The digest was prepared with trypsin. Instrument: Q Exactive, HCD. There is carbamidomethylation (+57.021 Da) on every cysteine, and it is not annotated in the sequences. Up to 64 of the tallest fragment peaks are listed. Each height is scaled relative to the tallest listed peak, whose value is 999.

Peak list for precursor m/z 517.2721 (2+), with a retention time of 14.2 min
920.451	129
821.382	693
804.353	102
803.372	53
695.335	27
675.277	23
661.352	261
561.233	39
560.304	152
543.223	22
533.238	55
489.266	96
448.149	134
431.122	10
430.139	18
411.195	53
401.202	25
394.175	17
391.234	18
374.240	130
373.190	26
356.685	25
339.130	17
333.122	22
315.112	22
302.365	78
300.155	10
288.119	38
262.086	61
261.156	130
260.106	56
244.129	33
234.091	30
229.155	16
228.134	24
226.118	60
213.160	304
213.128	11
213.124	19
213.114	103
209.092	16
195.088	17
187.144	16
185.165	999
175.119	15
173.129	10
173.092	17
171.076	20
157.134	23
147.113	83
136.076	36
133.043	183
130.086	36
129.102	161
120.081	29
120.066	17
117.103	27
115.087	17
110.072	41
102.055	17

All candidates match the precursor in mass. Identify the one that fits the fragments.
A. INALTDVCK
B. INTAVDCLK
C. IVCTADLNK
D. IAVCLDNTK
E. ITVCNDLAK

Candidate C. Totals of matched b and y ions: 3 for A, 3 for B, 11 for C, 2 for D and 3 for E.

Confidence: 0.99
Assigned peaks: 147.113 y1 | 261.156 y2 | 374.240 y3 | 489.266 y4 | 560.304 y5 | 661.352 y6 | 821.382 y7 | 411.195 y7^2+ | 920.451 y8 | 213.160 b2 | 373.190 b3 | 129.102 y1-H2O | 130.086 y1-NH3 | 244.129 y2-NH3 | 803.372 y7-H2O | 804.353 y7-NH3 | 185.165 a2 | 173.092 int TA | 228.134 int LN | 234.091 int CT-CO | 260.106 int VC | 262.086 int CT | 288.119 int TAD | 300.155 int ADL | 315.112 int CTA-H2O | 333.122 int CTA | 401.202 int TADL | 448.149 int CTAD | 133.043 imm C(cam)